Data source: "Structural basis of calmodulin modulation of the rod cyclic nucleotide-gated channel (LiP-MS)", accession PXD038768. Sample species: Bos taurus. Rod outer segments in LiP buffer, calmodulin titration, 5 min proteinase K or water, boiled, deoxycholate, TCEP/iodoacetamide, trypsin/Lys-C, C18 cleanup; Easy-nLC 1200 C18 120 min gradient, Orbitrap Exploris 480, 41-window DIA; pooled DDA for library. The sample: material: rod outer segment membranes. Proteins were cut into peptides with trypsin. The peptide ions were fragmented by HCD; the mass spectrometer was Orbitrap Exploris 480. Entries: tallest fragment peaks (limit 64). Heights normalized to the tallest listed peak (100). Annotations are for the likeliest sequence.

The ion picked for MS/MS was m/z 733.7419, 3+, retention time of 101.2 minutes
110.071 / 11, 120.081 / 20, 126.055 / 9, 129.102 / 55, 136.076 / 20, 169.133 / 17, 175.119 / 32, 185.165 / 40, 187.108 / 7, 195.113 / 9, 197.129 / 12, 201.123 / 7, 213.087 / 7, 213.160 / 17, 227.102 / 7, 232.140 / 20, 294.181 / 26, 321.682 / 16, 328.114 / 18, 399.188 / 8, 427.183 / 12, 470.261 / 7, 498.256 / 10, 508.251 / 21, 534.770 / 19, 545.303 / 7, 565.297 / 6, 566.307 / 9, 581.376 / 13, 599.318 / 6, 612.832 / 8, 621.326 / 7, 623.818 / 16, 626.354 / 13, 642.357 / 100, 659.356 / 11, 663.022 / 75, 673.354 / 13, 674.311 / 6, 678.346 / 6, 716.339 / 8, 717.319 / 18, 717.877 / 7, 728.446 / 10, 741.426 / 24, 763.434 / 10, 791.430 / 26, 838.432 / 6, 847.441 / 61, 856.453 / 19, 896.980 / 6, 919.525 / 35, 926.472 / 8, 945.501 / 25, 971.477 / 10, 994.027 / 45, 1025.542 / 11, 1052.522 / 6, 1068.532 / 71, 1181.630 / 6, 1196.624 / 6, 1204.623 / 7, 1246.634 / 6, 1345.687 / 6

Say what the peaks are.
{"y(1)": 175.119, "y(5)": 545.303, "y(6)": 642.357, "y(6)^2+": 321.682, "y(7)": 741.426, "y(8)": 856.453, "y(9)": 971.477, "y(10)": 1068.532, "y(10)^2+": 534.770, "y(11)": 1196.624, "y(16)^2+": 847.441, "y(17)^2+": 896.980, "y(18)^2+": 945.501, "y(19)^2+": 994.027, "y(19)^3+": 663.022, "b(2)": 213.160, "a(2)": 185.165, "internal-PV-CO": 169.133, "internal-PP": 195.113, "internal-PV": 197.129, "internal-PD": 213.087, "internal-PPV": 294.181, "internal-PDD": 328.114, "internal-PDDV": 427.183, "internal-PTEGL": 498.256, "internal-PPVPTE": 621.326, "internal-PTEGLK": 626.354}

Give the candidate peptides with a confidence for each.
VLPPVPTEGLKPDDVPALADR
Est. probability: 99%
Next best: none